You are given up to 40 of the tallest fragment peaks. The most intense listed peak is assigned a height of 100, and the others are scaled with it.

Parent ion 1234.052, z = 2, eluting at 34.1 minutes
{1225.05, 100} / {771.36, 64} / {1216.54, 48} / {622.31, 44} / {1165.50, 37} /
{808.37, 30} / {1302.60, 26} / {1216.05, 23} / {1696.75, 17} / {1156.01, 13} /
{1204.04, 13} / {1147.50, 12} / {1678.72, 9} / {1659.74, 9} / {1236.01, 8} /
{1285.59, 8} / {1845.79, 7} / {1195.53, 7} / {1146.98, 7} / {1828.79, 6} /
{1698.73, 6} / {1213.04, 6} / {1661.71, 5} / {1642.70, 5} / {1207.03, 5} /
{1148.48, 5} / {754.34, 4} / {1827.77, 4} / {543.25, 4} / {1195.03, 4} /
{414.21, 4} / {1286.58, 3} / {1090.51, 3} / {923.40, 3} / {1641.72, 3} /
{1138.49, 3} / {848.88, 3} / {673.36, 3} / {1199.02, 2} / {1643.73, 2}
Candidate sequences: {"RQEEIDYRPDGGAGDADFHYR": "secure"}
Mods: none
Bond coverage: 10 of 20
From protein: Chloride channel CLIC-like protein 1 (CLCC1, Q96S66)
Position in protein: 381-401
Organism: Homo sapiens
Order not shown by the fragments: Q2-E3, I5-D6, Y7-R8, P9-D10, G11-G14, A16-D17, F18-Y20
Fragment assignments:
mz,ion
414.21,b3
543.25,b4
622.31,y4
754.34,b6-17
771.36,b6
808.37,y6
848.88,y15^2
923.40,y7
1090.51,b8
1138.49,b20-17^2
1146.98,b20^2
1147.50,y11-18
1148.48,y11-17
1156.01,y20^2
1165.50,y11
1225.05,precursor-18^2
1285.59,b10-17
1302.60,b10
1641.72,b15-18
1642.70,b15-17
1659.74,b15
1678.72,y15-18
1696.75,y15
1827.77,b17-18
1828.79,b17-17
1845.79,b17

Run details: Source organism: Homo sapiens. The digestion used trypsin. MS2 fragmentation method: HCD.